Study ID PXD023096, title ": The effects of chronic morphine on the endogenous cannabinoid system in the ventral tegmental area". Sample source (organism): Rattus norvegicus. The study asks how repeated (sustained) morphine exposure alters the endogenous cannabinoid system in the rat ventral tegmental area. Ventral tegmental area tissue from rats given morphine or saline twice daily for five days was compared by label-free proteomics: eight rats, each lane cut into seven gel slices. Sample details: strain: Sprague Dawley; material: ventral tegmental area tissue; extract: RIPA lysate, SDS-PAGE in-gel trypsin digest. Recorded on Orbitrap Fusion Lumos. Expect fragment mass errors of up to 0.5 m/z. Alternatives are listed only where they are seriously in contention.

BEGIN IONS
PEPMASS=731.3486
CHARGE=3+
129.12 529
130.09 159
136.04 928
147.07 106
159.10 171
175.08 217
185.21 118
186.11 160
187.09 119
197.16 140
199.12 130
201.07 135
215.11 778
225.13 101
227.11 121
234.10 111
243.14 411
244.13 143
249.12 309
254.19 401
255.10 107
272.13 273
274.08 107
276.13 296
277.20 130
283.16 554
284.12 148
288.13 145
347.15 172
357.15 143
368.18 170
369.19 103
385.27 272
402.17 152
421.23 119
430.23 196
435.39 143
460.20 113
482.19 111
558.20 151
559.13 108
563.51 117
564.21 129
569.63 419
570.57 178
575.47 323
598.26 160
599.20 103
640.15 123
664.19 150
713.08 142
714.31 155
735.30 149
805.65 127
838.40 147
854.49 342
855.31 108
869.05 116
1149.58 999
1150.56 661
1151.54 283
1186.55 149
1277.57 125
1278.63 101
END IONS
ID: ELY[Phospho]PGQFKPTICHYFIR (0.99)
Modified residues: phosphorylation on Y3; Chemical formula: C101H147N24O27PS; Mass error: -3.9 ppm; Explained intensity: 45%; Taxon: Rattus norvegicus; Precursor neutral mass: 2191.024 Da
Identified fragments: 136.04 is Imm-Y; 175.08 is y_1; 215.11 is a_2; 225.13 is b_2-H2O; 243.14 is b_2; 288.13 is y_2; 368.18 is y_5²⁺; 435.39 is y_3; 569.63 is y_14³⁺; 575.47 is y_9²⁺; 598.26 is y_4; 640.15 is b_5; 713.08 is y_11²⁺; 735.30 is y_5; 805.65 is y_13²⁺; 838.40 is y_6; 1149.58 is y_9; 1150.56 is y_9 isotope; 1277.57 is y_10; 1278.63 is y_10 isotope